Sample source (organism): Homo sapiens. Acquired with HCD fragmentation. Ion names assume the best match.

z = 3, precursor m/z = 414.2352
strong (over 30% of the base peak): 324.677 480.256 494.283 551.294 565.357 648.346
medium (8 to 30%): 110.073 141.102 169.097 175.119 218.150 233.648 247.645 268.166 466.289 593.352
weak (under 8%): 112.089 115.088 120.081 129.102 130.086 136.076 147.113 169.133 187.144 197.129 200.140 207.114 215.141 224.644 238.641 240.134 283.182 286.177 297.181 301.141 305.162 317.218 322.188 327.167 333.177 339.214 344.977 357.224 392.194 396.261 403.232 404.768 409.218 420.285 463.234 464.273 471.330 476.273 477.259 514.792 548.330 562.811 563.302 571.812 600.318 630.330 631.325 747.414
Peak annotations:
175.119	y(1)
322.188	y(2)
409.218	y(3)
480.256	y(4)
551.294	y(5)
648.346	y(6)
324.677	y(6)²⁺
747.414	y(7)
357.224	b(3)
494.283	b(4)
247.645	b(4)²⁺
593.352	b(5)
297.181	b(5)²⁺
305.162	y(2)-NH3
392.194	y(3)-NH3
463.234	y(4)-NH3
630.330	y(6)-H2O
631.325	y(6)-NH3
339.214	b(3)-H2O
476.273	b(4)-H2O
477.259	b(4)-NH3
238.641	b(4)-H2O²⁺
466.289	a(4)
565.357	a(5)
141.102	internal PA-CO
169.097	internal PA
169.133	internal VP-CO
197.129	internal VP
240.134	internal PAA
268.166	internal VPA
327.167	internal PAAS
110.073	imm. H
120.081	imm. F
Suggested sequence: RISHVPAASFR (prob. 0.99)
Formula: C55H89N19O14
Monoisotopic mass: 1239.6836 Da
Observed mass: 1239.684 Da
Residues whose order the peaks leave open: R1-S3